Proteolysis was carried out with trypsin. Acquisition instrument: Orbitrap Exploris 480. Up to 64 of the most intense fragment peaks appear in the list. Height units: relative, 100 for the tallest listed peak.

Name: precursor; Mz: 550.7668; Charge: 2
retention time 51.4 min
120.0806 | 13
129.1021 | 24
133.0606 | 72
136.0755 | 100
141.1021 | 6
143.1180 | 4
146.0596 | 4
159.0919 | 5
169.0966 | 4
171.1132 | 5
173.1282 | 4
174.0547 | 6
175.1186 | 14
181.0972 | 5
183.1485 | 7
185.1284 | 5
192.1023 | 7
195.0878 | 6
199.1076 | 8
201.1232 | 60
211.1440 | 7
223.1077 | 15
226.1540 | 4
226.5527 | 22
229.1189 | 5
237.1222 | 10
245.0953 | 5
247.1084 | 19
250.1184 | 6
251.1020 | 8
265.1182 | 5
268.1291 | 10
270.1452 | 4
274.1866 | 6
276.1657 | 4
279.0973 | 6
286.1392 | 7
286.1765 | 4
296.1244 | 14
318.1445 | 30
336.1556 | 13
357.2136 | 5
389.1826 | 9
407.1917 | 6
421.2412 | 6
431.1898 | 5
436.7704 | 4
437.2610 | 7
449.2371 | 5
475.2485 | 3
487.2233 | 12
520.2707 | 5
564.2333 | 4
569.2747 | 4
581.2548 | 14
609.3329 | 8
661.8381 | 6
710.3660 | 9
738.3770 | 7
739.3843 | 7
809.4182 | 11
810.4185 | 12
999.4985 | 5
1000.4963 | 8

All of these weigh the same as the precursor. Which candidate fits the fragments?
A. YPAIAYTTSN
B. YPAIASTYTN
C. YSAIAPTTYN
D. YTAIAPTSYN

Answer: D (YTAIAPTSYN). Matched ions (b and y): 1 for A, 1 for B, 3 for C and 7 for D.

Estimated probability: 99%
Ion assignments: 133.06 -> y1 | 136.08 -> imm(Y) | 141.10 -> int. AP-CO | 169.10 -> int. AP | 171.11 -> int. PT-CO | 181.10 -> int. PT-H2O | 185.13 -> int. AI | 199.11 -> int. PT | 223.11 -> int. SY-CO | 237.12 -> a2 | 247.11 -> b2-H2O | 251.10 -> int. SY | 265.12 -> b2 | 268.13 -> int. PTS-H2O | 270.15 -> int. APT | 279.10 -> y2-NH3 | 286.14 -> int. PTS | 286.18 -> int. TAI | 296.12 -> y2 | 318.14 -> b3-H2O | 336.16 -> b3 | 357.21 -> int. TAIA | 421.24 -> a4 | 449.24 -> b4 | 520.27 -> b5 | 564.23 -> y5-NH3 | 581.25 -> y5